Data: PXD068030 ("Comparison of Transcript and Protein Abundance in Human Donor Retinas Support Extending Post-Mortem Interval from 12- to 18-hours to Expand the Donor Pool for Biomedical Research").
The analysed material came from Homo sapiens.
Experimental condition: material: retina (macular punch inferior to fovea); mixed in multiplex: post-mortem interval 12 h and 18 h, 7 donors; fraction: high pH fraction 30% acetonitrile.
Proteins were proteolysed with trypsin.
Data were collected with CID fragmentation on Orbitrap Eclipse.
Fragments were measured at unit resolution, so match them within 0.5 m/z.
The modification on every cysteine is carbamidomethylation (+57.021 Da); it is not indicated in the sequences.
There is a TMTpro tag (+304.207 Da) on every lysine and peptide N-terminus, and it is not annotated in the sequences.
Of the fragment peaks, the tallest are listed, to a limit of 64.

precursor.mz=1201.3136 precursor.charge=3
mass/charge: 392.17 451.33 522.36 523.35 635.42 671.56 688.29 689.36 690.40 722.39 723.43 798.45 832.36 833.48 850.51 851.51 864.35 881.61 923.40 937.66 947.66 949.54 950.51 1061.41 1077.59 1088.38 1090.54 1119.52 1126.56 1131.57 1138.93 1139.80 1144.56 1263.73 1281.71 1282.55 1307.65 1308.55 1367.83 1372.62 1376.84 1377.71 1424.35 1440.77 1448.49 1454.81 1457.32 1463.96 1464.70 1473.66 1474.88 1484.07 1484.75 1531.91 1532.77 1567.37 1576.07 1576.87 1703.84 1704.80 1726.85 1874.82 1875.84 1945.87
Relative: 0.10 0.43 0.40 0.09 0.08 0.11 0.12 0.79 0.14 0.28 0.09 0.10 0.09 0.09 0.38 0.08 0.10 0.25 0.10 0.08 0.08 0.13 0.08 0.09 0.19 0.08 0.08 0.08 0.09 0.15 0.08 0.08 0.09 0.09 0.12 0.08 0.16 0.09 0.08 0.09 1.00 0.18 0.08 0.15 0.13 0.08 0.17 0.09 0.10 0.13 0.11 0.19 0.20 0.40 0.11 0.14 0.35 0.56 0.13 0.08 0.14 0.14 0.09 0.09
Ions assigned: y1 +K at 451.33 | y2 +A at 522.36 | y3 +L at 635.42 | y4 +S at 722.39 | y5 +Q at 850.51 | y6 +V at 949.54 | y7 +Q at 1077.59 | y9 +TE at 1307.65 | y10 +F at 1454.81 | y24++ at 1457.32 | b1 +S at 392.17 | b4 +PSL at 689.36 | b8 at 1131.57 | b12 at 1473.66 | b14 +TE at 1703.84 | b16 +LE at 1945.87 | b23++ at 1376.84 | b24++ +Q at 1440.77 | b25++ +S at 1484.07 | b27++ +LA at 1576.07 | y5-H2O at 832.36 | y5-NH3 at 833.48 | b19-H2O++ at 1138.93 | b19-NH3++ at 1139.80 | b23-H2O++ at 1367.83 | b26-H2O++ at 1531.91 | b27-H2O++ at 1567.37 | y2 13C at 523.35 | b4 13C at 690.40 | y4 13C at 723.43 | y5 13C at 851.51 | y6 13C at 950.51 | y9 13C at 1308.55 | b14 13C at 1704.80
Proposed sequence: SPSLPPTFAGTLTELEDSFTEQVQSLAK - high
Modifications: only the fixed ones; Precursor mass error: +3.6 ppm; Intensity explained: 65%; Cleavages seen: 15 of 27; Source protein: IQ motif and SEC7 domain-containing protein 3 (IQSEC3, Q9UPP2); Location: 384-411; Protein's organism: Homo sapiens; Order taken from the database: P2-L4, P5-F8, A9-L12, T13-E14, L15-E16, D17-S18, T20-E21